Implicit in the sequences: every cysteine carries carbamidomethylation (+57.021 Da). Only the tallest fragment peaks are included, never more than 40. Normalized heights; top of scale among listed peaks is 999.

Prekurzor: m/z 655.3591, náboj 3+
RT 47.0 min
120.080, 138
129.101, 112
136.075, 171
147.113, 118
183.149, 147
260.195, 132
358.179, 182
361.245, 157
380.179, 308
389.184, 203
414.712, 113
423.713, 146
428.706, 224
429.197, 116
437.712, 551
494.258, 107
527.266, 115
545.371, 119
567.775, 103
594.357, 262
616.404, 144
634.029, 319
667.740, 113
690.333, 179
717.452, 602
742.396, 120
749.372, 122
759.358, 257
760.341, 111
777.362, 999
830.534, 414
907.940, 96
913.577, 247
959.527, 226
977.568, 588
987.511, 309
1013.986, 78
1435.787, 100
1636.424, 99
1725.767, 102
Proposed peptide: QNRAGYSPIM[Oxidation]LTALATLK (prob. 99%)
Elemental formula: C86H146N24O26S
Calculated mass: 1963.0561 Da
Mass error: -0.3 ppm
Intensity explained: 83%
From protein: KN motif and ankyrin repeat domain-containing protein 2 (KANK2, Q63ZY3)
Protein's organism: Homo sapiens
Measured neutral mass: 1963.055 Da
Order not fixed by the main ion series: Q1-G5, L14-A15
Peak annotations: 147.113 (y1); 260.195 (y2); 361.245 (y3); 545.371 (y5); 616.404 (y6); 717.452 (y7); 830.534 (y8); 977.568 (y9); 594.357 (y11++); 527.266 (b5); 690.333 (b6); 777.362 (b7); 389.184 (b7++); 437.712 (b8++); 987.511 (b9); 494.258 (b9++); 567.775 (b10++); 129.101 (y1-H2O); 913.577 (y9-CH4SO); 759.358 (b7-H2O); 760.341 (b7-NH3); 380.179 (b7-H2O++); 428.706 (b8-H2O++); 429.197 (b8-NH3++); 749.372 (a7); 634.029 (precursor-CH4SO+++); 358.179 (internal PIM[Oxidation]); 136.075 (imm. Y)

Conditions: Source organism: Homo sapiens. The enzyme used for digestion was trypsin. The data were collected using HCD fragmentation.